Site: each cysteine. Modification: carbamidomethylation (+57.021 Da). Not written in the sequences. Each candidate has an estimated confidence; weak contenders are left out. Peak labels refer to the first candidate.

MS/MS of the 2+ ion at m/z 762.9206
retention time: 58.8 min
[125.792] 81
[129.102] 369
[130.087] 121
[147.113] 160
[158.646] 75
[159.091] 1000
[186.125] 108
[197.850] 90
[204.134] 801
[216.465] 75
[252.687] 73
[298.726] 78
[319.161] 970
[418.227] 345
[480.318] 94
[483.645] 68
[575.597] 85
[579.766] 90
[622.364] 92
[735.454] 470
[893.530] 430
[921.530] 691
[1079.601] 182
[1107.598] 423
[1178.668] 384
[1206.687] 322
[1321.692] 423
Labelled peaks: 147.11: y1 +K; 204.13: y2 +G; 319.16: y3 +N[Deamidated]; 418.23: y4 +V; 622.36: b6; 735.45: b7 +L; 921.53: b8 +W; 1107.60: b9 +W; 1206.69: b10 +V; 1321.69: b11 +N[Deamidated]; 129.10: y1-H2O; 130.09: y1-NH3; 186.13: y2-H2O; 893.53: a8; 159.09: imm W
Candidates, best first:
- RLPSPALWWVN[Deamidated]GK [99%]
Chemical formula: C73H109N19O17
Theoretical neutral mass: 1523.8249 Da
Error: +1.2 ppm
Bond coverage: 7 of 12
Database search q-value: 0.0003

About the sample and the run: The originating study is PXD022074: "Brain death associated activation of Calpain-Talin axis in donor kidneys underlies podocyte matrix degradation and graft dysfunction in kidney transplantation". The biological material was derived from Homo sapiens. Sample details: run type: fraction series; material: kidney cortex biopsy, pooled; fraction: gel slice 11. For digestion, trypsin was used. MS/MS acquired on Q Exactive HF.